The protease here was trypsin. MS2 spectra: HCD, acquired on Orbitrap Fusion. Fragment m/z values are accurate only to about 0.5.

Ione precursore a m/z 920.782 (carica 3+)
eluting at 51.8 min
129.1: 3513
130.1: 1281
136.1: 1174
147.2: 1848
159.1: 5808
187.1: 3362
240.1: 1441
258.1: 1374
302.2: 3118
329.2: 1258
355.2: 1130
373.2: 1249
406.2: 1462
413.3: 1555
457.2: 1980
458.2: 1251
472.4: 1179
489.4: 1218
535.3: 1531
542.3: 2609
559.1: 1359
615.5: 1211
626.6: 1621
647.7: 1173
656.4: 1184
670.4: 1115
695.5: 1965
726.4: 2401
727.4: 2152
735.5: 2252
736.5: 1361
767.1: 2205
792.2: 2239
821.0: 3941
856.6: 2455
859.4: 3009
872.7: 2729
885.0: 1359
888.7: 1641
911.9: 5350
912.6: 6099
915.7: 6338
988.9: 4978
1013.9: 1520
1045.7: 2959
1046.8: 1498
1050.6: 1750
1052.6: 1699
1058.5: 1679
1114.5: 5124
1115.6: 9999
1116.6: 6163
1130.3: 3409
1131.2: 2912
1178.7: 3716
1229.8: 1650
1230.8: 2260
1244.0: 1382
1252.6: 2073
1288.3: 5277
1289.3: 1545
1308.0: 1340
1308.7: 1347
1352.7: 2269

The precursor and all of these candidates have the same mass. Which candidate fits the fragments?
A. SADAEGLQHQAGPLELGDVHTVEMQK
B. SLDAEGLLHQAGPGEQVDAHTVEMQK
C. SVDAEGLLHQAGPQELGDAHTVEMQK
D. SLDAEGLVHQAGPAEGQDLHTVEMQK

Which one? C, SVDAEGLLHQAGPQELGDAHTVEMQK. Looking at matched b and y ions, we get 10 for A, 13 for B, 22 for C and 14 for D.

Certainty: 0.99
Identified fragments:
* 147.2 = y1
* 406.2 = y3
* 535.3 = y4
* 735.5 = y6
* 472.4 = y8^2
* 1058.5 = y9
* 1115.6 = y10
* 792.2 = y14^2
* 988.9 = y18^2
* 1130.3 = y21^2
* 187.1 = b2
* 302.2 = b3
* 373.2 = b4
* 1050.6 = b10
* 767.1 = b15^2
* 1013.9 = b20^2
* 1244.0 = b24^2
* 1308.0 = b25^2
* 129.1 = y1-18
* 355.2 = b4-18
* 159.1 = a2
* 736.5 = y6 M+1
* 1116.6 = y10 M+1